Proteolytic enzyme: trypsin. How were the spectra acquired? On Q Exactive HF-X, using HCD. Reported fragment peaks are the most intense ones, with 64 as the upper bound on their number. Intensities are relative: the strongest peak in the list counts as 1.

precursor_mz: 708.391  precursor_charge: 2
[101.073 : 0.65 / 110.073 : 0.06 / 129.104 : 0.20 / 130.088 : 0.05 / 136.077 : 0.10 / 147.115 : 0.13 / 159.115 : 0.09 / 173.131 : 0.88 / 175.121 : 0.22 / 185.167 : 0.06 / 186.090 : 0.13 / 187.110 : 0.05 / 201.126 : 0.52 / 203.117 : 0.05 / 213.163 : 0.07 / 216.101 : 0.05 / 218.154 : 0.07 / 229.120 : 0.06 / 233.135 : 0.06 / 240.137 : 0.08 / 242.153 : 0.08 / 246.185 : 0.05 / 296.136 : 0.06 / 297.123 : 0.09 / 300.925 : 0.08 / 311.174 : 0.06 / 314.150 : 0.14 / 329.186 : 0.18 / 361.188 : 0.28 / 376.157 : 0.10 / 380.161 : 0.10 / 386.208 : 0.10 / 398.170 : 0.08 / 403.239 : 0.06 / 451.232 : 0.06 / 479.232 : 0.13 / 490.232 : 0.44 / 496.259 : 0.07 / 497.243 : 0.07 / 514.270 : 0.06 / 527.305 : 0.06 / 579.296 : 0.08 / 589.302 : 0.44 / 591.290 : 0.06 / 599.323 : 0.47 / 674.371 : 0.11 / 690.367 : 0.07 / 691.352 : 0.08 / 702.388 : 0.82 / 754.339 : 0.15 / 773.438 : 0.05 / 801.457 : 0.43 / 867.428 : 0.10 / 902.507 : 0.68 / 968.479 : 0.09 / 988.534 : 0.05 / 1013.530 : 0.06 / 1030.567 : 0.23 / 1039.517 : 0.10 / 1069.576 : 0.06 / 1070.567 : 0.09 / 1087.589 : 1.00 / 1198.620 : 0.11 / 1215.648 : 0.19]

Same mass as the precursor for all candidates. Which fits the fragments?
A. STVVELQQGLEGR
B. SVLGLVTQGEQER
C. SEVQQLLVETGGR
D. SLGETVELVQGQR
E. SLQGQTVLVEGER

Choose E, SLQGQTVLVEGER.

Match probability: 99%
Peaks accounted for: [(101.073, "imm. Q"), (173.131, "a2"), (175.121, "y1"), (185.167, "internal-VL-CO"), (186.090, "internal-QG"), (201.126, "b2"), (213.163, "internal-VL"), (229.120, "internal-VE"), (242.153, "internal-LQ"), (311.174, "b3-H2O"), (314.150, "internal-QGQ"), (329.186, "b3"), (361.188, "y3"), (386.208, "b4"), (490.232, "y4"), (496.259, "b5-H2O"), (497.243, "b5-NH3"), (514.270, "b5"), (589.302, "y5"), (599.323, "y11-H2O++"), (702.388, "y6"), (801.457, "y7"), (902.507, "y8"), (1030.567, "y9"), (1069.576, "y10-H2O"), (1070.567, "y10-NH3"), (1087.589, "y10"), (1198.620, "y11-NH3"), (1215.648, "y11")]